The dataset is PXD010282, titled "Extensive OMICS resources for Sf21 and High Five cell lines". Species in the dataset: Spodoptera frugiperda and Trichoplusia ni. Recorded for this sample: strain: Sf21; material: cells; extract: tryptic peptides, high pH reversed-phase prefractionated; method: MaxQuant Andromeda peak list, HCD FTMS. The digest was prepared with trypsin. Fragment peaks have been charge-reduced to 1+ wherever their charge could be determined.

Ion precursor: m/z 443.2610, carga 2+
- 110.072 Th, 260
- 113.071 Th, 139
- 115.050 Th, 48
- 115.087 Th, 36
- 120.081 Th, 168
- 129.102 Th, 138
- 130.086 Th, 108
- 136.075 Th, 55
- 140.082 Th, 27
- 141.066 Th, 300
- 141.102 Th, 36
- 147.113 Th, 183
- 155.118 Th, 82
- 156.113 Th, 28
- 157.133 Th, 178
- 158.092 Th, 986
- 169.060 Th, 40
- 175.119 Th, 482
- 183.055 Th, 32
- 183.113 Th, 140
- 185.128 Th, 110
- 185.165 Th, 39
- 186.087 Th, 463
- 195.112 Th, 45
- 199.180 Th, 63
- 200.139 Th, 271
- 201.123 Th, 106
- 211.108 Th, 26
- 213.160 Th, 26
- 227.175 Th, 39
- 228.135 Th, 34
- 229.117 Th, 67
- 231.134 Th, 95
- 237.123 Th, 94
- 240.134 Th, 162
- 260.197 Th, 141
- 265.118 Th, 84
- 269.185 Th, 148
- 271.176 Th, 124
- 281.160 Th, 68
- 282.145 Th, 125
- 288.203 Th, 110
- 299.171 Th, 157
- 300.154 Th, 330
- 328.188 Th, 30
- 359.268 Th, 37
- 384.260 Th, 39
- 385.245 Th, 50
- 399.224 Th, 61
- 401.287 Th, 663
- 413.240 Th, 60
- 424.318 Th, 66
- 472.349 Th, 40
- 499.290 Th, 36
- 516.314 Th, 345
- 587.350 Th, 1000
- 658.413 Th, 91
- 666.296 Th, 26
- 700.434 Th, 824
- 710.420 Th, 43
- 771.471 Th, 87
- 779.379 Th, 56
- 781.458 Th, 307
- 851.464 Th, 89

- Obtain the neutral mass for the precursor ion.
  First m/z − 1.00728, then × 2: 884.507 Da.

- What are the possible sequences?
  NALADLLR [0.99]

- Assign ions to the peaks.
  y1 175.12; y2 288.20; y3 401.29; y4 516.31; y5 587.35; y6 700.43; y7 771.47; b2 186.09; b3 299.17; y3-NH3 384.26; y4-NH3 499.29; b2-NH3 169.06; b3-H2O 281.16; b3-NH3 282.15; a2 158.09; a3 271.18; internal AL-CO 157.13; internal AL 185.13; internal LL-CO 199.18; internal DL-CO 201.12; internal LL 227.18; internal DL 229.12; internal LAD 300.15; internal LADL 413.24